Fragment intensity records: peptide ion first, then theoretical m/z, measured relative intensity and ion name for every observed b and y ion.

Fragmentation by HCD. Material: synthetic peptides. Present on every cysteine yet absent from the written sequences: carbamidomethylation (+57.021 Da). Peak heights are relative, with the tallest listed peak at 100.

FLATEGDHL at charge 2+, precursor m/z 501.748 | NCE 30
132.1019  25 y1,
261.1598  46 b2,
269.1608  21 y2,
332.1969  7 b3,
336.1534  3 y6^2,
384.1878  4 y3,
441.2092  15 y4,
570.2518  13 y5,
671.2995  31 y6,
742.3366  100 y7,
855.4207  12 y8

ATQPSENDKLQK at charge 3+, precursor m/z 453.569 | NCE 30
147.1128  25 y1,
173.0921  15 b2,
275.1714  8 y2,
301.1506  2 b3,
373.2138  2 y6^2,
388.2554  11 y3,
481.2511  5 y8^2,
529.7775  100 y9^2,
631.3774  3 y5,
745.4203  10 y6,
874.4629  10 y7,
961.4949  24 y8,
1058.5476  11 y9

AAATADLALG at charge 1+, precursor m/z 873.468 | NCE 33
143.0815  22 b2,
189.1234  8 y2,
214.1186  37 b3,
315.1663  50 b4,
386.2034  27 b5,
501.2303  79 b6,
614.3144  100 b7,
685.3515  49 b8

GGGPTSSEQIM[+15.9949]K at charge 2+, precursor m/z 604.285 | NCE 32
115.0502  7 b2,
147.1128  30 y1,
172.0717  10 b3,
269.1244  13 b4,
294.1482  73 y2,
370.1721  20 b5,
407.2323  30 y3,
457.2041  10 b6,
518.7526  97 y9^2,
535.2908  21 y4,
544.2361  2 b7,
547.2634  21 y10^2,
575.7740  1 y11^2,
664.3334  24 y5,
673.2787  2 b8,
751.3655  72 y6,
801.3373  4 b9,
838.3975  100 y7,
914.4214  4 b10,
939.4452  49 y8,
1036.4979  7 y9,
1061.4568  2 b11,
1093.5194  2 y10

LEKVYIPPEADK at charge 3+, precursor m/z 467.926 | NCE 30
147.1128  8 y1,
243.1339  7 b2,
262.1397  4 y2,
280.1397  8 y5^2,
317.1840  2 b5^2,
328.6661  92 y6^2,
333.1768  13 y3,
371.2289  6 b3,
385.2082  2 y7^2,
462.2195  8 y4,
470.2973  10 b4,
535.3000  2 b9^2,
559.2722  86 y5,
633.3607  32 b5,
656.3250  100 y6,
746.4447  18 b6,
769.4091  2 y7,
932.4724  2 y8

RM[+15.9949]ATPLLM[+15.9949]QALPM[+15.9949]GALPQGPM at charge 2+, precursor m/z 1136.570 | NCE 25
247.1111  5 y2,
304.1326  5 y3,
375.1809  1 b3,
432.1911  2 y4,
476.2286  8 b4,
529.2439  100 y5,
573.2939  1 b10^2,
629.8359  1 b11^2,
642.3279  10 y6,
686.3654  3 b6,
799.4495  4 b7,
815.9093  4 b15^2,
872.4514  8 b16^2,
920.9777  2 b17^2,
946.4849  4 b8,
985.0070  6 b18^2,
1013.5178  7 b19^2,
1014.4747  40 y10,
1074.5435  2 b9,
1127.5587  8 y11,
1145.5806  5 b10,
1258.6647  40 b11,
1502.7528  2 b13,
1630.8114  3 b15,
1743.8954  26 b16,
1796.9108  2 y17

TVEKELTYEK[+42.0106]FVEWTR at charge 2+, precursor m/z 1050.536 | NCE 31
175.1190  19 y1,
201.1234  39 b2,
276.1666  8 y2,
330.1660  10 b3,
462.2459  31 y3,
587.3035  50 b5,
591.2885  22 y4,
690.3569  19 y5,
700.3876  8 b6,
837.4254  33 y6,
885.9567  29 y13^2,
950.4780  10 y14^2,
1007.5309  37 y7,
1136.5735  48 y8,
1299.6368  74 y9,
1400.6844  100 y10,
1513.7686  70 y11,
1642.8112  45 y12

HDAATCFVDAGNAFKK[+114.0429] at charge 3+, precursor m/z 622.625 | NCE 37
198.0873  5 b4^2,
253.0931  30 b2,
261.1557  46 y1,
324.1302  25 b3,
389.2507  67 y2,
395.1674  36 b4,
496.2150  33 b5,
532.2802  11 y9^2,
536.3191  36 y3,
607.3562  24 y4,
656.2457  100 b6,
721.3992  16 y5,
778.4206  32 y6,
803.3141  54 b7,
849.4577  18 y7,
964.4847  26 y8,
1017.4095  15 b9

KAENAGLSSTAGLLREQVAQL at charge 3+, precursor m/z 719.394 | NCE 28
132.1019  11 y1,
260.1605  29 y2,
329.1819  3 b3,
331.1976  14 y3,
386.2034  4 b8^2,
430.2660  3 y4,
514.2620  4 b5,
515.7618  4 b11^2,
544.2725  7 b12^2,
571.2834  4 b6,
600.8146  6 b13^2,
684.3675  10 b7,
735.4072  15 b15^2,
771.3995  5 b8,
799.9285  12 b16^2,
843.4683  9 y7,
863.9578  80 b17^2,
913.4919  100 b18^2,
914.4998  16 y18^2,
949.0105  98 b19^2,
956.5524  11 y8,
959.4792  5 b10,
1013.0398  25 b20^2,
1087.5378  10 b12,
1126.6578  7 y10

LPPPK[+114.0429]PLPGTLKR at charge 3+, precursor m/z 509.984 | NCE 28
175.1190  2 y1,
211.1441  12 b2,
324.1974  2 b5^2,
336.2136  17 y6^2,
372.7238  7 b6^2,
429.2658  4 b7^2,
517.3456  1 y4,
562.3510  2 y9^2,
574.3671  5 y5,
610.8773  11 y10^2,
647.3875  9 b5,
659.4037  100 y11^2,
671.4199  26 y6,
707.9301  8 y12^2,
744.4403  4 b6,
857.5244  4 b7,
881.5567  4 y8

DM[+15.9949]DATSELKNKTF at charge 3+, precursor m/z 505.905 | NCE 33
166.0863  100 y1,
263.0696  56 b2,
267.1339  58 y2,
319.1870  13 y5^2,
375.7291  53 y6^2,
378.0966  24 b3,
395.2289  10 y3,
440.2504  6 y7^2,
449.1337  5 b4,
483.7664  39 y8^2,
509.2718  24 y4,
534.2902  53 y9^2,
550.1813  2 b5,
569.8088  55 y10^2,
627.3223  61 y11^2,
637.3668  27 y5,
675.8139  2 b12^2,
700.8400  2 y12^2,
750.4509  14 y6,
879.4935  5 y7,
966.5255  10 y8,
1067.5731  4 y9

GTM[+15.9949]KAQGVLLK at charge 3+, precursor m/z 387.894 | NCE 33
147.1128  100 y1,
159.0764  24 b2,
187.1441  3 y3^2,
236.6783  1 y4^2,
260.1969  72 y2,
306.1118  2 b3,
373.2809  55 y3,
428.7844  17 y8^2,
472.3493  10 y4,
502.3021  19 y9^2,
505.2439  5 b5,
529.3708  38 y5,
633.3025  2 b6,
657.4294  13 y6,
690.3239  6 b7,
728.4665  35 y7,
789.3923  2 b8,
856.5615  4 y8

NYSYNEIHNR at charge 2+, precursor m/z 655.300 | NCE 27
175.1190  10 y1,
278.1135  64 b2,
289.1619  29 y2,
365.1456  20 b3,
426.2208  44 y3,
473.2305  6 y7^2,
516.7465  60 y8^2,
539.3049  27 y4,
598.2782  29 y9^2,
668.3475  19 y5,
771.2944  7 b6,
782.3904  46 y6,
884.3785  5 b7,
945.4537  53 y7,
1021.4374  9 b8,
1032.4857  100 y8

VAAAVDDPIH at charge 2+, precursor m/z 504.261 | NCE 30
156.0768  41 y1,
171.1128  100 b2,
242.1499  62 b3,
269.1608  6 y2,
313.1870  28 b4,
348.1716  10 y6^2,
366.2136  50 y3,
383.6901  3 y7^2,
412.2554  4 b5,
419.2087  5 y8^2,
481.2405  22 y4,
596.2675  63 y5,
695.3359  64 y6,
766.3730  55 y7,
837.4101  90 y8,
908.4472  30 y9